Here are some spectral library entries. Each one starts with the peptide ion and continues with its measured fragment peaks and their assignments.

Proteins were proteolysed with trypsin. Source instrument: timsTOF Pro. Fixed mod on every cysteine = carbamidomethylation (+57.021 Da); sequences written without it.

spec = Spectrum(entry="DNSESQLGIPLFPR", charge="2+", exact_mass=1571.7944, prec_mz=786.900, mz=[272.168,284.155,299.094,414.161,428.134,446.149,452.206,481.135,488.786,515.170,534.177,618.713,627.254,629.370,643.218,644.208,661.239,661.274,664.366,729.290,756.310,757.294,757.350,774.309,775.331,778.899,781.082,788.822,799.473,814.297,831.336,854.250,885.426,909.388,912.555,927.390,940.139,945.424,1040.611,1127.651], intensity=[82,41,59,43,119,52,40,44,40,50,60,51,44,999,57,47,139,40,46,68,43,76,49,76,106,59,44,40,329,51,62,51,41,65,114,90,56,52,42,77], label=["y2","","b3-H2O","","b4-H2O","b4","","","","b5-H2O","","","","y5","b6-H2O","b6-NH3","b6","","","","b7-H2O","b7-NH3","","b7","","","","","y7","b8-NH3","b8","","","","y8","b9-NH3","","","y9","y10"])
Chance of being right: 99%